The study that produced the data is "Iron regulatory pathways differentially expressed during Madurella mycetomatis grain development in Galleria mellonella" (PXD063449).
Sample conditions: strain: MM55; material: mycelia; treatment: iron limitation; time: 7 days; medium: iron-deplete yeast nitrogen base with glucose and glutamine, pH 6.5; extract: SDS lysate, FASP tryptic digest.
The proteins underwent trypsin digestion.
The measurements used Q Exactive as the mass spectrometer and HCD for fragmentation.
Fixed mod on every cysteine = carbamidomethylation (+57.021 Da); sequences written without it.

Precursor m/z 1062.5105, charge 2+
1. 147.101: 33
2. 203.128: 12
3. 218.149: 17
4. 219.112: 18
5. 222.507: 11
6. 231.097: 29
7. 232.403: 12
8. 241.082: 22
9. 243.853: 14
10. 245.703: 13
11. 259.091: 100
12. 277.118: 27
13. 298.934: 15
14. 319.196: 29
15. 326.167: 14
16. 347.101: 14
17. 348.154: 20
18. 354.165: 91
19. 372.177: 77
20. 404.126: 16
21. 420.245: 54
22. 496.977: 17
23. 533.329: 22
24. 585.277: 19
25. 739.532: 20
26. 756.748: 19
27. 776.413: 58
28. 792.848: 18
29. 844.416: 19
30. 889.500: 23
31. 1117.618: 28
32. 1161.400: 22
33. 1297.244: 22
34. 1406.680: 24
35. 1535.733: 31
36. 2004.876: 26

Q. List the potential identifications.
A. EELAFEGCADLINEITTAK
Certainty: very strong

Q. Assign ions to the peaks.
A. y2 (218.149), y3 (319.196), y4 (420.245), y5 (533.329), y7 (776.413), y8 (889.500), y10 (1117.618), b2 (259.091), b3 (372.177), b2-H2O (241.082), b3-H2O (354.165), a2 (231.097), int AF (219.112), int FE (277.118), int EGC (347.101), int AFE (348.154), int GCAD (404.126)

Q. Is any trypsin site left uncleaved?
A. Zero.